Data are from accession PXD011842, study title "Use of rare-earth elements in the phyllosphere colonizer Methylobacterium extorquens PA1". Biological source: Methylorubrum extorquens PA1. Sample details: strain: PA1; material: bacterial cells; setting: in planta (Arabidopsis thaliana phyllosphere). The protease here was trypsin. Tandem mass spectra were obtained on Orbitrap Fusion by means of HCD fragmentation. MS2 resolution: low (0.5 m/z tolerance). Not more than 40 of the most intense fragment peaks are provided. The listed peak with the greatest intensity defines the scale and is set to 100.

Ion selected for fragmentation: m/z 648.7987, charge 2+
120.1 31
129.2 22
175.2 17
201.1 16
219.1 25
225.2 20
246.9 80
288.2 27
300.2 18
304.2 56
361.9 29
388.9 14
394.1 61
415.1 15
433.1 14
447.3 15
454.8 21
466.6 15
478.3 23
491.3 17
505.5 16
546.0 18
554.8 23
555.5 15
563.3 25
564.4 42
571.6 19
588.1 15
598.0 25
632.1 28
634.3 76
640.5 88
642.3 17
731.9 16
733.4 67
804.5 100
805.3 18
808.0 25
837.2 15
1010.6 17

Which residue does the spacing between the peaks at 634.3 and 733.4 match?
Between the peaks lies a gap of 99.1, matching valine (V), for which the residue mass is 99.1.

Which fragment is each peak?
120.1 = F immonium, 175.2 = y(1), 219.1 = a(2), 304.2 = y(2), 394.1 = b(3), 563.3 = y(5), 564.4 = b(5), 634.3 = y(6), 733.4 = y(7), 804.5 = y(8), 805.3 = y(8)+i

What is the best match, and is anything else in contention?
{"MDFVAVASGDER": "almost certain, 99%"}

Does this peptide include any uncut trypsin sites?
It has none.

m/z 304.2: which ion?
That's y(2) at m/z 304.2, in other words the last 2 residues (ER), charge 1+.